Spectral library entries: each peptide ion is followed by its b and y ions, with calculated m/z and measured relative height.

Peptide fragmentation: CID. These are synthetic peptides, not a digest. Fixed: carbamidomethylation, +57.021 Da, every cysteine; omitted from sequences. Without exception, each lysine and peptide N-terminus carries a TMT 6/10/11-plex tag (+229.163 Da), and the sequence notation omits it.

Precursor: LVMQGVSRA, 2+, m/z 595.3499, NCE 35
    245.1426 = 100 "y5++"
    246.1561 = 100 "y2"
    333.1881 = 300 "y3"
    343.2543 = 4700 "b1"
    432.2565 = 300 "y4"
    442.3227 = 3701 "b2"
    489.2780 = 1500 "y5"
    550.8260 = 10000 "b8++"
    573.3632 = 3799 "b3"
    617.3365 = 1300 "y6"
    701.4218 = 2900 "b4"
    748.3770 = 4700 "y7"
    758.4432 = 4099 "b5"
    847.4454 = 7002 "y8"
    857.5116 = 4099 "b6"
    944.5436 = 1400 "b7"

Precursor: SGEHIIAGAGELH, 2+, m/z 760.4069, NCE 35
    269.1608 = 800 "y2"
    317.2022 = 200 "b1"
    327.6639 = 100 "y7++"
    374.2237 = 100 "b2"
    398.2034 = 200 "y3"
    433.7503 = 900 "b6++"
    455.2249 = 900 "y4"
    469.2689 = 1000 "b7++"
    497.7796 = 2800 "b8++"
    503.2663 = 1500 "b3"
    509.2774 = 200 "y10++"
    526.2620 = 800 "y5"
    533.2982 = 2000 "b9++"
    561.8089 = 2100 "b10++"
    573.7988 = 100 "y11++"
    583.2834 = 2400 "y6"
    626.3302 = 10000 "b11++"
    640.3252 = 3000 "b4"
    654.3206 = 3000 "y7"
    682.8722 = 4900 "b12++"
    753.4092 = 1200 "b5"
    767.4046 = 300 "y8"
    866.4933 = 4700 "b6"
    880.4887 = 500 "y9"
    937.5305 = 3601 "b7"
    994.5519 = 900 "b8"
    1017.5476 = 1100 "y10"
    1065.5890 = 2100 "b9"
    1122.6105 = 500 "b10"
    1146.5902 = 300 "y11"
    1203.6117 = 300 "y12"
    1251.6531 = 3101 "b11"
    1364.7372 = 6099 "b12"

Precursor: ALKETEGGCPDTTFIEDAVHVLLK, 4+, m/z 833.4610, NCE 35
    301.2073 = 141 "b1"
    336.8971 = 141 "y7+++"
    375.2394 = 282 "y8+++"
    376.2757 = 4084 "y1"
    386.2783 = 282 "b3++"
    414.2914 = 282 "b2"
    418.2536 = 141 "y9+++"
    419.7892 = 1691 "y5++"
    450.7996 = 423 "b4++"
    489.3598 = 4648 "y2"
    501.3234 = 282 "b5++"
    504.8420 = 141 "y7++"
    562.3555 = 845 "y8++"
    565.8447 = 1831 "b6++"
    572.3362 = 282 "y13+++"
    594.3555 = 704 "b7++"
    602.4438 = 10000 "y3"
    610.6785 = 282 "y14+++"
    622.8661 = 423 "b8++"
    626.8768 = 282 "y9++"
    643.0294 = 423 "y15+++"
    683.4188 = 704 "y10++"
    696.3730 = 141 "y16+++"
    701.5123 = 5635 "y4"
    702.8815 = 4648 "b9++"
    715.3801 = 282 "y17+++"
    734.3873 = 423 "y18+++"
    751.4079 = 704 "b10++"
    756.9530 = 563 "y11++"
    771.5493 = 845 "b3"
    777.4015 = 563 "y19+++"
    807.4769 = 986 "y12++"
    808.9213 = 2676 "b11++"
    811.0840 = 845 "y20+++"
    838.5712 = 2534 "y5"
    854.0983 = 282 "y21+++"
    858.0007 = 704 "y13++"
    859.4452 = 1409 "b12++"
    877.4439 = 9155 "b20+++"
    900.5919 = 2253 "b4"
    909.9691 = 1549 "b13++"
    915.5142 = 423 "y14++"
    937.6396 = 986 "y6"
    948.1614 = 7041 "b22+++"
    964.0405 = 2113 "y15++"
    973.1842 = 704 "y22+++"
    983.5032 = 1831 "b14++"
    985.8561 = 2957 "b23+++"
    1001.6395 = 423 "b5"
    1008.6767 = 704 "y7"
    1010.8789 = 563 "y23+++"
    1040.0453 = 2253 "b15++"
    1044.0559 = 282 "y16++"
    1072.5667 = 282 "y17++"
    1101.0773 = 704 "y18++"
    1104.5665 = 1691 "b16++"
    1123.7036 = 423 "y8"
    1130.6821 = 282 "b6"
    1162.0801 = 5352 "b17++"
    1165.5986 = 282 "y19++"
    1187.7036 = 282 "b7"
    1197.5986 = 5352 "b18++"
    1216.1224 = 282 "y20++"
    1244.7251 = 141 "b8"
    1247.1328 = 7466 "b19++"
    1252.7462 = 423 "y9"
    1365.8303 = 282 "y10"
    1404.7557 = 423 "b9"

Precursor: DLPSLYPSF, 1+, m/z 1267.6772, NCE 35
    458.2812 = 1200 "b2"
    555.3340 = 200 "b3"
    642.3660 = 1200 "b4"
    755.4501 = 4299 "b5"
    810.4033 = 600 "y7"
    918.5134 = 10000 "b6"
    923.4873 = 400 "y8"
    1015.5662 = 200 "b7"
    1102.5981 = 700 "b8"